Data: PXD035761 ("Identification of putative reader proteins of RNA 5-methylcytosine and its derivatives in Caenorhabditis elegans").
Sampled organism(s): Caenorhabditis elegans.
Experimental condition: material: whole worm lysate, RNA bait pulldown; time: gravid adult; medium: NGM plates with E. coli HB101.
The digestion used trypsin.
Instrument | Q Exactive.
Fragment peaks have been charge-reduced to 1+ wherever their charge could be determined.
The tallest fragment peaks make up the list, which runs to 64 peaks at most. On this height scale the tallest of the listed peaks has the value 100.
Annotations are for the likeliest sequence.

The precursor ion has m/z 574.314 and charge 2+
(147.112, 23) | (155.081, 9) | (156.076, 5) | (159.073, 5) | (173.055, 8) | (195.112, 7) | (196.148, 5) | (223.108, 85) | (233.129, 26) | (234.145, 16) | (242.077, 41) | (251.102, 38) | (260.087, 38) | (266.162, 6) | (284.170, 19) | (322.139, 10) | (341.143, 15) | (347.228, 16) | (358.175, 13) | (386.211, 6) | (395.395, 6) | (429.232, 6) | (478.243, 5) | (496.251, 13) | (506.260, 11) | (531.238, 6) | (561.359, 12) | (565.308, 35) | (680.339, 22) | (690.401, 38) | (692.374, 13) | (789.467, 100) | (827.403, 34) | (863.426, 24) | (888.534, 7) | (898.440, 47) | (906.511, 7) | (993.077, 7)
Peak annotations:
* 147.112 = y1
* 173.055 = b2
* 234.145 = y2
* 242.077 = b3-H2O
* 260.087 = b3
* 341.143 = b4-H2O
* 347.228 = y3
* 429.232 = int(VVET)
* 561.359 = y5
* 565.308 = parent-H2O^2
* 690.401 = y6
* 789.467 = y7
* 888.534 = y8
Peptide call: DGSVVETIISK [0.99]
Monoisotopic mass: 1146.6132 Da
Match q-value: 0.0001
Observed mass: 1146.613 Da
Order not fixed by the main ion series: D1-G2, T7-I8